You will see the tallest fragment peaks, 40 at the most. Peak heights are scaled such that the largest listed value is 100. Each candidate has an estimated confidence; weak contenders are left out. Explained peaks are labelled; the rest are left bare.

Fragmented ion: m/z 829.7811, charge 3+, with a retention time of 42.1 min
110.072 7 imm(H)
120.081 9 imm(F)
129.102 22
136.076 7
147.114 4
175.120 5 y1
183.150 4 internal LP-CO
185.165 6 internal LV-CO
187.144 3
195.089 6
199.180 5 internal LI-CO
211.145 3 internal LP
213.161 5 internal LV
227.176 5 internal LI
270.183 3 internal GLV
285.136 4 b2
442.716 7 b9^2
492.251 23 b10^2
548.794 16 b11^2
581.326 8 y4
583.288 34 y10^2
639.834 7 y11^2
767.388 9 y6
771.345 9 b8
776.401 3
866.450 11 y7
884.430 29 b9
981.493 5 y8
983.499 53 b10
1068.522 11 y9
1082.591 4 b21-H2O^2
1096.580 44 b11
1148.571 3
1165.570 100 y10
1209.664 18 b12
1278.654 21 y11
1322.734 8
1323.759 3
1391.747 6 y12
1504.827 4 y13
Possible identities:
1. HFGIGSDGLVLILPSDVADFKMR - 99%
Modifications: none
Formula: C113H179N29O32S
Calculated monoisotopic mass: 2486.2992 Da
Precursor error: +9.0 ppm
Intensity explained: 89%
Backbone bonds with an ion: 13 of 22
Taxon: Methanococcus maripaludis
Observed mass: 2486.321 Da
Stretches of unproven order: H1-F2, G3-G8, A18-D19, F20-M22

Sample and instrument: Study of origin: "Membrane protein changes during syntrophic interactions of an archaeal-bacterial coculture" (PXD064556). The study covers Nitratidesulfovibrio vulgaris str. Hildenborough and Methanococcus maripaludis S2. Experimental condition: treatment: monoculture; material: whole cells; medium: CCMA medium, anaerobic, 37 °C; time: stationary phase. The enzyme used for digestion was trypsin. Spectra were recorded on Orbitrap Exploris 480 using HCD fragmentation.